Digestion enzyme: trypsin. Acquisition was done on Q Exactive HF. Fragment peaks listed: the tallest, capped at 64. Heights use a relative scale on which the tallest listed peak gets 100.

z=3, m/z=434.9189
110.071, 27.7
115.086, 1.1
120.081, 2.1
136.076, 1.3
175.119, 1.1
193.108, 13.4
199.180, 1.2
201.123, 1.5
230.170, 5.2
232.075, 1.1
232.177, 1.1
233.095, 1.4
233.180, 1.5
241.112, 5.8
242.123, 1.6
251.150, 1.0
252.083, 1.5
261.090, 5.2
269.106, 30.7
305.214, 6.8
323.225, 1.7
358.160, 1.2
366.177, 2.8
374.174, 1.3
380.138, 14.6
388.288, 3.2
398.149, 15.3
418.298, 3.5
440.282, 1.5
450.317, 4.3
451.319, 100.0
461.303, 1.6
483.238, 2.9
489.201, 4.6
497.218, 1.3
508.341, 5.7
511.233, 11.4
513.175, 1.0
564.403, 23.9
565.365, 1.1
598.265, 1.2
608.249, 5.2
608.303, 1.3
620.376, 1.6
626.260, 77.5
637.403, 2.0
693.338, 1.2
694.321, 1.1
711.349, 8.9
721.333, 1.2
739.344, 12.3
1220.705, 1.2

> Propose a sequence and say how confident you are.
HMEIDIIK(+304.21) - 0.99

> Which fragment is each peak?
451.319 [y1] | 564.403 [y2] | 269.106 [b2] | 398.149 [b3] | 511.233 [b4] | 626.260 [b5] | 739.344 [b6] | 380.138 [b3-H2O] | 608.249 [b5-H2O] | 721.333 [b6-H2O] | 241.112 [a2] | 483.238 [a4] | 598.265 [a5] | 711.349 [a6] | 233.095 [int. ME-CO] | 261.090 [int. ME] | 358.160 [int. EID] | 374.174 [int. MEI] | 489.201 [int. MEID] | 110.071 [H immonium] | 305.214 [cleaved tag]

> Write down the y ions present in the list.
y1 and y2.